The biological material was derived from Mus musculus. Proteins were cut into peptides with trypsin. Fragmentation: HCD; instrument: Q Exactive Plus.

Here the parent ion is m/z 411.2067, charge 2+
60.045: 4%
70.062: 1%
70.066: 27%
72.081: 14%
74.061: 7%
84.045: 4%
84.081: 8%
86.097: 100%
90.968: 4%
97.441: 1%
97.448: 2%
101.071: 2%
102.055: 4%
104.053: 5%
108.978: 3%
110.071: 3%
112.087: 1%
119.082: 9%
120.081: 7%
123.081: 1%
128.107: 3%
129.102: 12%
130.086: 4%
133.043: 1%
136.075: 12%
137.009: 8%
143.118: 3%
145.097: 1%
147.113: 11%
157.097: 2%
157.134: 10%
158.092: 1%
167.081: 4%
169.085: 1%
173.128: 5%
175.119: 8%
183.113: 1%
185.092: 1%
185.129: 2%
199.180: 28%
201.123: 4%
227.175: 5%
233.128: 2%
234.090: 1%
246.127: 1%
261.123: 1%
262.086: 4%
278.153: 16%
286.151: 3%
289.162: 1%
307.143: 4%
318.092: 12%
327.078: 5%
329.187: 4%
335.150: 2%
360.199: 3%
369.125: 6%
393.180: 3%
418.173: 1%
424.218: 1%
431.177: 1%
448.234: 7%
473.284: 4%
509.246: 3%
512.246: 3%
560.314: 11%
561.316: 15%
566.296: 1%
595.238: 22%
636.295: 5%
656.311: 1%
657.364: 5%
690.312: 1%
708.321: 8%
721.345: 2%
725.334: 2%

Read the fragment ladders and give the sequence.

The precursor m/z of 411.2067 at charge 2+ translates to a neutral mass of 820.399 Da.

Reading from the C-terminal end, the y series starts at water plus a proton (19.018):
y1 147.113: +128.095 = K
y2 278.153: +131.040 = M
y3 393.180: +115.027 = D
y5 595.238: +202.058 = maybe A + M, or D + S; order not shown
y6 708.321: +113.083 = L/I
From the last y ion to the intact peptide (MH+): 113.09 = L/I

Partial sequence: LL<202.058>DMK. L stands for leucine or isoleucine, which have the same mass.

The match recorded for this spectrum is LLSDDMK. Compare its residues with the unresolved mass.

The gap of 202.058 is SD, calculated 202.059.
Peptide mass: 820.400 Da (calculated).

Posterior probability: 0.99
Peak annotations:
147.113 → y1
278.153 → y2
393.180 → y3
595.238 → y5
708.321 → y6
227.175 → b2
129.102 → y1-H2O
130.086 → y1-NH3
261.123 → y2-NH3
690.312 → y6-H2O
199.180 → a2
173.128 → internal LS-CO
183.113 → internal LS-H2O
201.123 → internal LS
318.092 → internal SDD
431.177 → internal LSDD
60.045 → Imm-S
84.081 → Imm-K-NH3
86.097 → Imm-L/I
104.053 → Imm-M